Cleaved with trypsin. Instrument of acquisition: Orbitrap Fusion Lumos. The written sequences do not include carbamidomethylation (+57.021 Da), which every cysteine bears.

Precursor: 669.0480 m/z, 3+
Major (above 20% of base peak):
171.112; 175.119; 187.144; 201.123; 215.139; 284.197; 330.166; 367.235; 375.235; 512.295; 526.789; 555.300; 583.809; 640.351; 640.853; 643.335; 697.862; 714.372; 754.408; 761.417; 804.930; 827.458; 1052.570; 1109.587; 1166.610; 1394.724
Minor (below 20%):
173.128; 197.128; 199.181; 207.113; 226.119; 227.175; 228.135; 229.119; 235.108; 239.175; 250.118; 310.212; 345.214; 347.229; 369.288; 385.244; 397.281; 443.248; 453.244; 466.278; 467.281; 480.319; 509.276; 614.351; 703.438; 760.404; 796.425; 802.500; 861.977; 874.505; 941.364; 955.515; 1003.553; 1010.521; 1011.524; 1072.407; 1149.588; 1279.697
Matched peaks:
175.12 → y1
375.24 → y3
512.30 → y4
643.34 → y5
714.37 → y6
827.46 → y7
955.52 → y8
1052.57 → y9
526.79 → y9++
1109.59 → y10
555.30 → y10++
1166.61 → y11
583.81 → y11++
1279.70 → y12
640.35 → y12++
1394.72 → y13
697.86 → y13++
754.41 → y14++
804.93 → y15++
171.11 → b2
284.20 → b3
397.28 → b4
1149.59 → y11-NH3
480.32 → b5-H2O
369.29 → a4
173.13 → int(SI-CO)
187.14 → int(LT-CO)
197.13 → int(LT-H2O)
199.18 → int(LL-CO)
201.12 → int(SI)
215.14 → int(LT)
226.12 → int(PQ)
227.18 → int(LL)
228.14 → int(LGG)
229.12 → int(LD)
330.17 → int(TLD)
385.24 → int(GLLT)
443.25 → int(LTLD)
640.85 → y12++ isotope
Sequences that fit: {"LGLLTLDLGGPQLAMHSIR": 0.99}
Mods: none | Chemical formula: C89H153N25O25S | Precursor error: +1.6 ppm | Explained intensity: 76% | Bonds covered: 16 of 18